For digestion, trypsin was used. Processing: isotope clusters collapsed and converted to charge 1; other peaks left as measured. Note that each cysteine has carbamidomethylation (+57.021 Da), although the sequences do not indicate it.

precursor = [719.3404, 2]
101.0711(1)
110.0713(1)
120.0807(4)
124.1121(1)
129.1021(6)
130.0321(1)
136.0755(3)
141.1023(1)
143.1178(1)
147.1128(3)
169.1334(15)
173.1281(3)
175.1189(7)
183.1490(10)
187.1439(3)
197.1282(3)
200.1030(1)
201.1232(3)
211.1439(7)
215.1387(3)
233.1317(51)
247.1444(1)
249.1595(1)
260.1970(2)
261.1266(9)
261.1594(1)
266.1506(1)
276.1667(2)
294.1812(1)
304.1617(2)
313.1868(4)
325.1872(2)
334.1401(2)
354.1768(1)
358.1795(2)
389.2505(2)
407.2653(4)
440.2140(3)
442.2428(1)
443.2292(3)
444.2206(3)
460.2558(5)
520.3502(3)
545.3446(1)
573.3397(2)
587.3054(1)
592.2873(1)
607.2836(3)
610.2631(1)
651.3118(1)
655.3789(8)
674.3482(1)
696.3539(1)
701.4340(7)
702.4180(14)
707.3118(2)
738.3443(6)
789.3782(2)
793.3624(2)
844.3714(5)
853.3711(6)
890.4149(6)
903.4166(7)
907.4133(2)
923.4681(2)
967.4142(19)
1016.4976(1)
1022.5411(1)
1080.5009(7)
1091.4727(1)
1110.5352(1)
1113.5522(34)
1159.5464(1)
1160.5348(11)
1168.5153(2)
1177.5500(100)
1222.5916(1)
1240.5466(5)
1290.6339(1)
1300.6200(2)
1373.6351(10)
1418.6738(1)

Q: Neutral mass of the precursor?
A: 1436.666 Da, where the mass equals 2 times (m/z − 1.00728).

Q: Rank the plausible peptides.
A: M[+15.9949]LPLNDSM[+15.9949]DITR [0.99]

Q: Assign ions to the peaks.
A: 1177.55 = y10 | 233.13 = a2 | 1113.55 = y10-CH4SO | 967.41 = y8 | 1160.53 = y10-NH3 | 183.15 = int(LP-CO) | 261.13 = b2 | 175.12 = y1 | 1080.50 = y9 | 211.14 = int(LP) | 903.42 = y8-CH4SO | 738.34 = y6 | 853.37 = y7 | 407.27 = b4-CH4SO | 440.21 = int(PLND) | 197.13 = b2-CH4SO | 215.14 = int(IT) | 187.14 = int(IT-CO) | 325.19 = int(PLN) | 389.25 = y3 | 276.17 = y2 | 358.18 = b3 | 789.38 = y7-CH4SO | 674.35 = y6-CH4SO | 1016.50 = y9-CH4SO | 294.18 = b3-CH4SO | 651.31 = y5 | 1290.63 = y11 | 1159.55 = y10-H2O

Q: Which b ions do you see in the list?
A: b2 and b3.